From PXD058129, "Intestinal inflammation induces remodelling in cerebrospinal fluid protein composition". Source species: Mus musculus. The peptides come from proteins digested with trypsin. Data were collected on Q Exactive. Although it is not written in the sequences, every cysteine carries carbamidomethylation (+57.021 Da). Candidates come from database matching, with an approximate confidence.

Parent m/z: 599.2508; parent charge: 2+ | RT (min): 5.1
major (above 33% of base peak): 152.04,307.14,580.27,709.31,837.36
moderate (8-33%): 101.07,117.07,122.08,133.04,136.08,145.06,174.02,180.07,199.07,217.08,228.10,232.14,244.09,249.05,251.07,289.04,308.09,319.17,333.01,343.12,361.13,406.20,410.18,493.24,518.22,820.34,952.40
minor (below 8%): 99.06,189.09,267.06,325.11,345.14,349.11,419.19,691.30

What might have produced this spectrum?
GSTDQESSSSGR (99%)

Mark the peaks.
mz,ion
101.07,imm. Q
117.07,a2
145.06,b2
189.09,int(ST)
199.07,int(TD-H2O)
217.08,int(TD)
228.10,b3-H2O
232.14,y2
244.09,int(DQ)
319.17,y3
343.12,b4-H2O
345.14,int(TDQ)
361.13,b4
406.20,y4
410.18,y8-H2O^2
419.19,y8^2
493.24,y5
518.22,y10-H2O^2
580.27,y6
691.30,y7-H2O
709.31,y7
820.34,y8-NH3
837.36,y8
952.40,y9

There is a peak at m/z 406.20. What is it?
The signal at m/z 406.20 corresponds to y4, namely the last 4 residues (SSGR), charge 1+.

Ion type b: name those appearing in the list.
b2 and b4.

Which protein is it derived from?
Amyloid beta precursor like protein 1 (Aplp1, Q03157), residues 530 to 541.

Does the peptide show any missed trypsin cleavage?
None.